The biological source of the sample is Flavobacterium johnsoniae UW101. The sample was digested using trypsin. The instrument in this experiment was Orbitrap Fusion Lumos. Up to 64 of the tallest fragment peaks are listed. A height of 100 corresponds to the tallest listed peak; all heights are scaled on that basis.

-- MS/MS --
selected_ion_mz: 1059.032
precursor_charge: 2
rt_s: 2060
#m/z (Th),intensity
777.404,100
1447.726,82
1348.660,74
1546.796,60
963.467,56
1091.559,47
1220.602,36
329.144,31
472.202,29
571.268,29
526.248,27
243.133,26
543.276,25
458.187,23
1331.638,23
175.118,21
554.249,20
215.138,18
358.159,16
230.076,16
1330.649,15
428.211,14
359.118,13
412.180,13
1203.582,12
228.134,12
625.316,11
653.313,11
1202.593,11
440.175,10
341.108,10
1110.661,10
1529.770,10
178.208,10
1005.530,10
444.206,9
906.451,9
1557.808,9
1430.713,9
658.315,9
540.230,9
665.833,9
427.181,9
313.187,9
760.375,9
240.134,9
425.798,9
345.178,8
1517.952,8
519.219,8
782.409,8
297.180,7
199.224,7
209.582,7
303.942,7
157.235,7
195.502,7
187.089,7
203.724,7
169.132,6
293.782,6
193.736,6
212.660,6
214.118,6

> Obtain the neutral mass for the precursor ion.
Evaluating 2 × (m/z − 1.00728) gives 2116.049 Da.

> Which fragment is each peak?
175.118 -> y1 +R, 777.404 -> y6, 906.451 -> y7 +E, 963.467 -> y8 +G, 1091.559 -> y9 +K, 1220.602 -> y10 +E, 1348.660 -> y11 +Q, 1447.726 -> y12 +V, 1546.796 -> y13 +V, 243.133 -> b2 +LE, 358.159 -> b3 +D, 472.202 -> b4 +N, 571.268 -> b5 +V, 760.375 -> y6-NH3, 1202.593 -> y10-H2O, 1203.582 -> y10-NH3, 1330.649 -> y11-H2O, 1331.638 -> y11-NH3, 665.833 -> y11-H2O++, 1430.713 -> y12-NH3, 1529.770 -> y13-NH3, 653.313 -> b6-NH3, 215.138 -> a2, 444.206 -> a4, 543.276 -> a5, 214.118 -> int NV, 228.134 -> int VQ, 230.076 -> int DN, 313.187 -> int NVV, 329.144 -> int DNV, 341.108 -> int EDN-H2O, 359.118 -> int EDN, 428.211 -> int DNVV, 458.187 -> int EDNV

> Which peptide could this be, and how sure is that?
  LEDNVVVQEKGEPFNLMR	firm

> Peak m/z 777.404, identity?
Assignment for m/z 777.404: y6, i.e. the last 6 residues (PFNLMR), charge 1+.

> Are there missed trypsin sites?
1 left uncut: after K10.